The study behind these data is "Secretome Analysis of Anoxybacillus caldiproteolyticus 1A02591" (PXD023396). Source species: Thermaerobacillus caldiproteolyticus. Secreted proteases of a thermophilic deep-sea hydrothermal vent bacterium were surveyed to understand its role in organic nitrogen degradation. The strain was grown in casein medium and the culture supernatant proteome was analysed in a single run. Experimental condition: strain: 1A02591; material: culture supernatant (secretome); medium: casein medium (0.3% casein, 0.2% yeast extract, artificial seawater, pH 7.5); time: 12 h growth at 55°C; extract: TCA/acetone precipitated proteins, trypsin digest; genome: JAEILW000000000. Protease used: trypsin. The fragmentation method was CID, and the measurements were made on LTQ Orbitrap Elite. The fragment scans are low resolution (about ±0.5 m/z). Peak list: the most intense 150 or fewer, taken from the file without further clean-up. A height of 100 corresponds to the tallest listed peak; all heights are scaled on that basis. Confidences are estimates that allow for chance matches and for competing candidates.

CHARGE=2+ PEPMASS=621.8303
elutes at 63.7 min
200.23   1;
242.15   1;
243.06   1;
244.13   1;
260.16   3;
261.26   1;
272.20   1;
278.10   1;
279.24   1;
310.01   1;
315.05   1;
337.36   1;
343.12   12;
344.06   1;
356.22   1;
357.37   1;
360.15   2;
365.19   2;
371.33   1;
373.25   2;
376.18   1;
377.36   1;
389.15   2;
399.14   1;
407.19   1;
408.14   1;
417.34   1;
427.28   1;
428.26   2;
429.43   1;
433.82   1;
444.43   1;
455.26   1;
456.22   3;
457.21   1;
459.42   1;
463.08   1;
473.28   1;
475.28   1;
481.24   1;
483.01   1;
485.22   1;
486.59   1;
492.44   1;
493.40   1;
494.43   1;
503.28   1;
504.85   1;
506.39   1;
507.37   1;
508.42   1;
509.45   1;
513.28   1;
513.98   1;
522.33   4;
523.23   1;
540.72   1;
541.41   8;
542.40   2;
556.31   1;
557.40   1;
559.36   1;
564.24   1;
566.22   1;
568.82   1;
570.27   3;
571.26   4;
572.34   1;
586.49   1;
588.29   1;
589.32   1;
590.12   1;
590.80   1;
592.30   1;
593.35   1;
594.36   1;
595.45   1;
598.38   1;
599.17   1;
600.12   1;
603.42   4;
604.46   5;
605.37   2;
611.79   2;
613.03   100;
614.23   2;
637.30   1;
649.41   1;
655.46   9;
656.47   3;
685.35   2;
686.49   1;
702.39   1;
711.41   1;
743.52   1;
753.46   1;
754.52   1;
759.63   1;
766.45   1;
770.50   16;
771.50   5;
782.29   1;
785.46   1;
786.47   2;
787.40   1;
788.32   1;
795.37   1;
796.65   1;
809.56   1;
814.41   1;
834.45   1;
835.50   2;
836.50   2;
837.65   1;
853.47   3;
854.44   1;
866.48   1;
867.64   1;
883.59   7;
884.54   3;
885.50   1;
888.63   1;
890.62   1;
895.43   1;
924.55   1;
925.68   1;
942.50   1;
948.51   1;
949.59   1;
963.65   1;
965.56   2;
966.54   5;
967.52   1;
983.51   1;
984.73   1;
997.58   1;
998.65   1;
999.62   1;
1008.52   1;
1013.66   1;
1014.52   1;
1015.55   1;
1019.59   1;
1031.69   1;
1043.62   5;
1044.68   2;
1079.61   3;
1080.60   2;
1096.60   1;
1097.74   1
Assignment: QAC[Carbamidomethyl]LDNPALLK
Estimated confidence: 99%
Elemental formula: C53H91N15O17S
Calculated monoisotopic mass: 1241.6438 Da
Error: +1.8 ppm
Share of listed intensity explained: 68%
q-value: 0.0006
Protein match: Alanine dehydrogenase (HNR31_000555, A0A7W0BXA1)
Taxon: Thermaerobacillus caldiproteolyticus
Explained peaks: 613.03 = prec-H2O++, 770.50 = y7, 343.12 = b3-NH3, 655.46 = y6, 541.41 = y5, 883.59 = y8, 771.50 = y7 M+1, 1043.62 = y9, 966.54 = b9-NH3, 522.33 = y9++, 571.26 = b5-NH3, 456.22 = b4-NH3, 884.54 = y8 M+1, 260.16 = y2, 853.47 = b8-NH3, 1079.61 = b10-NH3, 570.27 = b5-H2O, 656.47 = y6 M+1, 965.56 = b9-H2O, 1044.68 = y9 M+1, 685.35 = b6-NH3, 542.40 = y5 M+1, 1080.60 = b10-NH3 M+1, 967.52 = b9-NH3 M+1, 572.34 = b5-NH3 M+1, 854.44 = b8-NH3 M+1, 457.21 = b4-NH3 M+1, 686.49 = b6-NH3 M+1